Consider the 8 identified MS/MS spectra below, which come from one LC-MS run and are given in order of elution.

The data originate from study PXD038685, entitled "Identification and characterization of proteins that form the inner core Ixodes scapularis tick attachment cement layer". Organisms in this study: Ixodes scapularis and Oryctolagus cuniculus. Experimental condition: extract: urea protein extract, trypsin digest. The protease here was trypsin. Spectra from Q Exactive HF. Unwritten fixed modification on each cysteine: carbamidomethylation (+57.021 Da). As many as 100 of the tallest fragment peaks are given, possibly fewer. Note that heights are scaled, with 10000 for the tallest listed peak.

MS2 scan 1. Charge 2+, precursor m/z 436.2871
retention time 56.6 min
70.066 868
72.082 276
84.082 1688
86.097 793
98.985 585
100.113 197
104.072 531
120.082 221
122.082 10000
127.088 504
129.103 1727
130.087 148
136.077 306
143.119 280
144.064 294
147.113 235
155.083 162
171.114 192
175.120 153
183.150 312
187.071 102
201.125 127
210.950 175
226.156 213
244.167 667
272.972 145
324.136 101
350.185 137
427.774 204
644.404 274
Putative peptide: KVTVSLPK (fairly high)
Molecular formula: C40H74N10O11; Calculated monoisotopic mass: 870.5539 Da; Bonds covered: 3 of 7; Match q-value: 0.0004
Explained peaks: imm. P at 70.066; imm. V at 72.082; imm. K-NH3 at 84.082; imm. L/I at 86.097; y1-H2O at 129.103; y1-NH3 at 130.087; y1 at 147.113; y2-H2O at 226.156; y2 at 244.167; p-NH3++ at 427.774; y6 at 644.404

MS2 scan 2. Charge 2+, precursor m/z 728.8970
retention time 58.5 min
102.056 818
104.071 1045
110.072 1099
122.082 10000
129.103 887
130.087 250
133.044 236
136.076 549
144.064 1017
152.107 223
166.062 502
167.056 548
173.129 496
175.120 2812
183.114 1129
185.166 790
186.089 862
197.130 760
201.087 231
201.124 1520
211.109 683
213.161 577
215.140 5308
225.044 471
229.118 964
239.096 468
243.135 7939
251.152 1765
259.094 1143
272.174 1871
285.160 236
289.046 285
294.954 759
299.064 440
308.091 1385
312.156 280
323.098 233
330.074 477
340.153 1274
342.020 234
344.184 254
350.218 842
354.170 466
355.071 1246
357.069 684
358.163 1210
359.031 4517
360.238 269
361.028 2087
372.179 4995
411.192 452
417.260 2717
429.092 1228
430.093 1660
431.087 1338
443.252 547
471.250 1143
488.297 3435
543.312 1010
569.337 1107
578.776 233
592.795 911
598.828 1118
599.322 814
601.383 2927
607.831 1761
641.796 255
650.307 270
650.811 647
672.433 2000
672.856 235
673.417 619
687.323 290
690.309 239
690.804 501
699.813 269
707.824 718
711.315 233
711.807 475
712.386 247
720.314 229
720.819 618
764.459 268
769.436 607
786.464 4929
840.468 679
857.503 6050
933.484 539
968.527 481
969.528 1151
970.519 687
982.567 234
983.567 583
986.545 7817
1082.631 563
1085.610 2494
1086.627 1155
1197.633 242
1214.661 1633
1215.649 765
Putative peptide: LEEVEANALAGGKR (high)
Molecular formula: C61H105N19O22; Calculated monoisotopic mass: 1455.7682 Da; Bonds covered: 10 of 13; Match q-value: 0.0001
Explained peaks: imm. E at 102.056; y1 at 175.120; int. AN at 186.089; int. EA at 201.087; int. EV-CO at 201.124; int. EV-H2O at 211.109; a2 at 215.140; int. EV at 229.118; b2 at 243.135; int. EE at 259.094; int. EEV-H2O at 340.153; a3 at 344.184; b3-H2O at 354.170; int. EEV at 358.163; y3 at 360.238; b3 at 372.179; y4 at 417.260; a4 at 443.252; b4 at 471.250; y5 at 488.297; y11++ at 543.312; y12-H2O++ at 598.828; y12-NH3++ at 599.322; y6 at 601.383; y12++ at 607.831; y8-NH3 at 769.436; y8 at 786.464; y9-NH3 at 840.468; y9 at 857.503; y10-H2O at 968.527; y10-NH3 at 969.528; y10 at 986.545; y11 at 1085.610; y12-NH3 at 1197.633; y12 at 1214.661

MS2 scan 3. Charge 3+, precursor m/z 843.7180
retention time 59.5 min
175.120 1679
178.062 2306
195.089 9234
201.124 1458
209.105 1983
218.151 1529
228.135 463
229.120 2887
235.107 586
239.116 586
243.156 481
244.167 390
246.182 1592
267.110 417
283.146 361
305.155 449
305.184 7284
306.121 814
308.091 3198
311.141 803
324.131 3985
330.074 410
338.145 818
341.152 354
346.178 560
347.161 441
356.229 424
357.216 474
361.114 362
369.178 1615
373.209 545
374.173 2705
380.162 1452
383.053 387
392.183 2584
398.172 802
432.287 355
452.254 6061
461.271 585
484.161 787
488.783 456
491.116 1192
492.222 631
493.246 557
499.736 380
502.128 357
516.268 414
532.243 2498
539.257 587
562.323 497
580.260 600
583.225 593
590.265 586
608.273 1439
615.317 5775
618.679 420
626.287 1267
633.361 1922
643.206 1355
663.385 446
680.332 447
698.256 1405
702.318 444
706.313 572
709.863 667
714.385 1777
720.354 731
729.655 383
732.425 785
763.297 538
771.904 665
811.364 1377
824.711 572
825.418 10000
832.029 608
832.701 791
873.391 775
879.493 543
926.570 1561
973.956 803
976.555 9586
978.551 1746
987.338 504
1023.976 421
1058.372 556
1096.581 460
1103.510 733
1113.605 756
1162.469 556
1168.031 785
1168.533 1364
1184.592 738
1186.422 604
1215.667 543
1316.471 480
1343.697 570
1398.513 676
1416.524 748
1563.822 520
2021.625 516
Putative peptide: GHECVDCEAQETHPFVATSQVK (high)
Molecular formula: C105H161N31O38S2; Calculated monoisotopic mass: 2528.1060 Da; Bonds covered: 17 of 21; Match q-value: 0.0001
Explained peaks: b2 at 195.089; y2 at 246.182; b3-H2O at 306.121; b3 at 324.131; y3-H2O at 356.229; y3-NH3 at 357.216; y4 at 461.271; b4 at 484.161; y9++ at 488.783; y5 at 562.323; b5 at 583.225; y6 at 633.361; b6 at 698.256; y7 at 732.425; y14++ at 771.904; y21+++ at 824.711; y8 at 879.493; y17++ at 973.956; y9 at 976.555; b8 at 987.338; b9 at 1058.372; y10-NH3 at 1096.581; y19++ at 1103.510; y10 at 1113.605; y20++ at 1168.031; y20++ M+1 at 1168.533; b10 at 1186.422; y12 at 1343.697; b12-H2O at 1398.513; b12 at 1416.524

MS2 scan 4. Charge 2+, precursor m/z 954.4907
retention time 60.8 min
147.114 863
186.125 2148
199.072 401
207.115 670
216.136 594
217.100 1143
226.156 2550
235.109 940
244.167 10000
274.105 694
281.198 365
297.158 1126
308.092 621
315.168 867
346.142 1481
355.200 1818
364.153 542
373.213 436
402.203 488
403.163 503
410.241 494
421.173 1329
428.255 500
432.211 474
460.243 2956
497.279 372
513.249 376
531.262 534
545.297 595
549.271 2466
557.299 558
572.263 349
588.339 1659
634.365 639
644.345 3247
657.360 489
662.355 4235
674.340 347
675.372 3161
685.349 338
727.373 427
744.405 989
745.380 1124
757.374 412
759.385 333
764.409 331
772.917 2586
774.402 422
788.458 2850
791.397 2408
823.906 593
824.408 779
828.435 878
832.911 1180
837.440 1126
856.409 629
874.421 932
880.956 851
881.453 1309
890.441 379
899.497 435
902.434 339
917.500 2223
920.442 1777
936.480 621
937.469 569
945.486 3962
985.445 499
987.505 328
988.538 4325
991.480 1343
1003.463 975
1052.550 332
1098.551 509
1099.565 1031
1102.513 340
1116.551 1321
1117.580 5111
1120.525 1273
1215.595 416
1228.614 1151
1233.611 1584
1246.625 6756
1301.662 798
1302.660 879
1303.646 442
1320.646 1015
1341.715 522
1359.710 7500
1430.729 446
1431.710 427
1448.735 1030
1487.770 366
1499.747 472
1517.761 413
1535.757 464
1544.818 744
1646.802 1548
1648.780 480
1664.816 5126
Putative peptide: FSEGKLEEAELSKSEPK (high)
Molecular formula: C83H134N20O31; Calculated monoisotopic mass: 1906.9524 Da; Bonds covered: 16 of 16; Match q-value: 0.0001
Explained peaks: y1 at 147.114; int. GK at 186.125; a2 at 207.115; int. SK at 216.136; b2-H2O at 217.100; y2-H2O at 226.156; b2 at 235.109; y2 at 244.167; int. SEG at 274.105; int. EGK-H2O at 297.158; int. EGK at 315.168; b3-H2O at 346.142; y3-H2O at 355.200; b3 at 364.153; y3 at 373.213; int. SEGK at 402.203; b4-H2O at 403.163; b4 at 421.173; int. EGKL at 428.255; int. SKSE at 432.211; y4 at 460.243; b5-H2O at 531.262; b5 at 549.271; y5 at 588.339; b6-H2O at 644.345; y6-H2O at 657.360; b6 at 662.355; y6 at 675.372; y13++ at 744.405; b14-H2O++ at 759.385; y14-NH3++ at 764.409; y14++ at 772.917; y7 at 788.458; b7 at 791.397; b15-H2O++ at 823.906; b15-H2O++ M+1 at 824.408; y15-H2O++ at 828.435; b15++ at 832.911; y15++ at 837.440; y16++ at 880.956; y16++ M+1 at 881.453; y8-H2O at 899.497; b8-H2O at 902.434; y8 at 917.500; b8 at 920.442; p-H2O++ at 945.486; y9 at 988.538; b9 at 991.480; y10-H2O at 1099.565; b10-H2O at 1102.513; y10 at 1117.580; b10 at 1120.525; b11-H2O at 1215.595; y11-H2O at 1228.614; b11 at 1233.611; y11 at 1246.625; b12 at 1320.646; y12 at 1359.710; b13-H2O at 1430.729; b13-NH3 at 1431.710; b13 at 1448.735; b14-H2O at 1517.761; b14 at 1535.757; y14 at 1544.818; b15-H2O at 1646.802; b15 at 1664.816

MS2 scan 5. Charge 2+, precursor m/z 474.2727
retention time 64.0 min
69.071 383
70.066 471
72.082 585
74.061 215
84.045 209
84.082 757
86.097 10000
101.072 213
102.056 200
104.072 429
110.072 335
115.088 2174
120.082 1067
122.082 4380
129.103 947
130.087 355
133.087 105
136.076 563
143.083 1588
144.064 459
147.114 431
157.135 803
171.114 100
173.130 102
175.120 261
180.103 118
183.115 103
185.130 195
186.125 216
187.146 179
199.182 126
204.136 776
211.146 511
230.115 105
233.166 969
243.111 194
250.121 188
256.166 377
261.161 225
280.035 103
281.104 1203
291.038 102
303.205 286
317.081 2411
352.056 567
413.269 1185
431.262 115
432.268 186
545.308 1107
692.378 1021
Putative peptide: AAIFNQVGK (high)
Molecular formula: C43H70N12O12; Calculated monoisotopic mass: 946.5236 Da; Bonds covered: 7 of 8; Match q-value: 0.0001; Protein match: Catalase, putative (IscW_ISCW017124, B7P819)
Explained peaks: imm. V at 72.082; imm. Q-NH3 at 84.045; imm. K-NH3 at 84.082; imm. L/I at 86.097; imm. Q at 101.072; a2 at 115.088; imm. F at 120.082; y1-H2O at 129.103; y1-NH3 at 130.087; b2 at 143.083; y1 at 147.114; int. AI-CO at 157.135; int. AI at 185.130; y2-H2O at 186.125; y2 at 204.136; int. IF-CO at 233.166; int. NQ at 243.111; b3 at 256.166; int. IF at 261.161; y3 at 303.205; y4 at 431.262; y5 at 545.308; y6 at 692.378

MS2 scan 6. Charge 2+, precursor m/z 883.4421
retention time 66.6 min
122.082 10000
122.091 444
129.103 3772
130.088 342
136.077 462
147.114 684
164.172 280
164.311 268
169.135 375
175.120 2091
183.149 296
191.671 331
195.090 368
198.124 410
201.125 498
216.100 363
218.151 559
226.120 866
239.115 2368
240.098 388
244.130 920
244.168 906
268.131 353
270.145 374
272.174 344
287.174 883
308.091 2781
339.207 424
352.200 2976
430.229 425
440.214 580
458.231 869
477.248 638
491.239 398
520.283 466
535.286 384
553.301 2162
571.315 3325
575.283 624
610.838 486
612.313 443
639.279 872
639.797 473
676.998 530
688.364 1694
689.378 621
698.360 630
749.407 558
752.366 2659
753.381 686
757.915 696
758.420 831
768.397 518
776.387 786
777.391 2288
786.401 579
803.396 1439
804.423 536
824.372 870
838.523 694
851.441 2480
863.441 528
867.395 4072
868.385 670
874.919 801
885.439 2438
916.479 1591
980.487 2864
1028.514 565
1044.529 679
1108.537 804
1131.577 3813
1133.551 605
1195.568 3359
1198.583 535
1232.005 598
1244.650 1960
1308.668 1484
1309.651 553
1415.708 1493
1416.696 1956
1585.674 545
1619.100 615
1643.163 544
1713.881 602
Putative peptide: VDDKLSQIDISEM[Oxidation]TR (high)
Molecular formula: C72H124N20O29S; Calculated monoisotopic mass: 1764.8564 Da; Bonds covered: 9 of 14; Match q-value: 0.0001; Protein match: Putative vitellogenin-b (A0A4D5RKK6)
Explained peaks: y1 at 175.120; b4-H2O at 440.214; b4 at 458.231; b5-H2O at 553.301; b5 at 571.315; y5-CH4SO at 575.283; y5 at 639.279; y6-CH4SO at 688.364; y6 at 752.366; b7-H2O at 768.397; y13++ at 776.387; b7 at 786.401; y7-CH4SO at 803.396; p-CH4SO++ at 851.441; y7 at 867.395; p-NH3++ at 874.919; y8-CH4SO at 916.479; y8 at 980.487; y9 at 1108.537; y10-CH4SO at 1131.577; y10 at 1195.568; y11-CH4SO at 1244.650; y11 at 1308.668

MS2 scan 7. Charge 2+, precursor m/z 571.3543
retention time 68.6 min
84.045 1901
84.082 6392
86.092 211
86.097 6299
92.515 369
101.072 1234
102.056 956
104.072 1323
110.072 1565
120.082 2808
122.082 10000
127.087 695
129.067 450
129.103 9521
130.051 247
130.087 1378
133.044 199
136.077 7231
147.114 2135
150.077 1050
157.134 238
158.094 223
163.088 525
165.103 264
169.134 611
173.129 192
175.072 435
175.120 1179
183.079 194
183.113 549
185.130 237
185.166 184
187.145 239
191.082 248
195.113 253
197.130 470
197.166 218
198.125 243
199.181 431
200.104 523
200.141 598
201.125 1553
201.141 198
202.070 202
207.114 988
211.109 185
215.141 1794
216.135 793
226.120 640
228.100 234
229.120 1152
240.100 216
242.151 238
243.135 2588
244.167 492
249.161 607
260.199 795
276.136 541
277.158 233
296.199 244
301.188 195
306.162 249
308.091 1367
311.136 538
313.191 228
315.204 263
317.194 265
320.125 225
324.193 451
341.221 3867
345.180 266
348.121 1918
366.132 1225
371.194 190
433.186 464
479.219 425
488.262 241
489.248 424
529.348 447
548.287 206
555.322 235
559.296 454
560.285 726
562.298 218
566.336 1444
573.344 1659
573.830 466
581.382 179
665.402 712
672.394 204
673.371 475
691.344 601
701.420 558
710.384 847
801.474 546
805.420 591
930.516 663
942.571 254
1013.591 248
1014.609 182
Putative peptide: KALQALEQLK (fairly high)
Molecular formula: C51H92N14O15; Calculated monoisotopic mass: 1140.6867 Da; Bonds covered: 5 of 9; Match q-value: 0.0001
Explained peaks: imm. E-H2O at 84.045; imm. K-NH3 at 84.082; imm. L/I at 86.097; imm. Q at 101.072; imm. E at 102.056; y1-H2O at 129.103; y1-NH3 at 130.087; y1 at 147.114; b2-NH3 at 183.113; b2 at 200.141; b2 M+1 at 201.141; y2 at 260.199; b3-NH3 at 296.199; y6 at 701.420; y8 at 942.571; y9 at 1013.591

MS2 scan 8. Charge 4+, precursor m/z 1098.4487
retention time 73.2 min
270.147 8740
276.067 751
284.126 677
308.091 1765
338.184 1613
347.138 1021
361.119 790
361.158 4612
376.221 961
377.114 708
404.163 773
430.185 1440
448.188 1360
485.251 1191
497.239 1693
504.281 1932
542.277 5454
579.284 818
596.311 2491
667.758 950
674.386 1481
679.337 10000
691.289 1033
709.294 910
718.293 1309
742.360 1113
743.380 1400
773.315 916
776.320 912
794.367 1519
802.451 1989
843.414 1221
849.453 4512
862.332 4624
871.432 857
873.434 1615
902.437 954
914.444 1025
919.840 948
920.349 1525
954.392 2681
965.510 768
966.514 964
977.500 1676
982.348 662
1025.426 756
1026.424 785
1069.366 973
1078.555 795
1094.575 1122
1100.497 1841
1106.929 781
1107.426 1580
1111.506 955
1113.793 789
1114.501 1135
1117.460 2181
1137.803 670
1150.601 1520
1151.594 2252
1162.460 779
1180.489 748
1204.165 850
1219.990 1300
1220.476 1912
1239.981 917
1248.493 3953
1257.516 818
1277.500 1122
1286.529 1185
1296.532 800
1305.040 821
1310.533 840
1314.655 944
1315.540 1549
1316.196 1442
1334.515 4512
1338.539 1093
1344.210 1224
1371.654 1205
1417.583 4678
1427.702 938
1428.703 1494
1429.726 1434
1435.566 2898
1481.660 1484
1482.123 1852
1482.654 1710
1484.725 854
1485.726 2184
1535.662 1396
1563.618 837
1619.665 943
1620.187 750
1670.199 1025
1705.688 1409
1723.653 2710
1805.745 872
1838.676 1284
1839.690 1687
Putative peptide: TCVSSSCAEATCDKPQIGPECTLDCQTGCYCDHGFYR (high)
Molecular formula: C176H268N52O66S7; Calculated monoisotopic mass: 4389.7258 Da; Bonds covered: 24 of 36; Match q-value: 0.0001; Protein match: Secreted cysteine rich protein, putative (IscW_ISCW012259, B7QA07)
Explained peaks: int. CD at 276.067; int. GPE at 284.126; y2 at 338.184; int. CVS at 347.138; int. CAE at 361.119; b3 at 361.158; int. TCD at 377.114; int. CDK at 404.163; b4-H2O at 430.185; b4 at 448.188; y3 at 485.251; y4 at 542.277; y10++ at 667.758; y5 at 679.337; y11-H2O++ at 709.294; y11++ at 718.293; y12-H2O++ at 773.315; y6 at 794.367; y13++ at 862.332; y14++ at 919.840; y14++ M+1 at 920.349; y7 at 954.392; b9 at 982.348; b19++ at 1025.426; y25+++ at 1026.424; y17++ at 1106.929; y17++ M+1 at 1107.426; y8 at 1117.460; y18-H2O++ at 1162.460; y19++ at 1219.990; y20-NH3++ at 1239.981; y20++ at 1248.493; y9 at 1277.500; y21-NH3++ at 1296.532; y21++ at 1305.040; y10 at 1334.515; y34+++ at 1344.210; y23++ at 1417.583; y11 at 1435.566; y24++ at 1481.660; y12 at 1563.618; y13 at 1723.653; y14 at 1838.676; y14 M+1 at 1839.690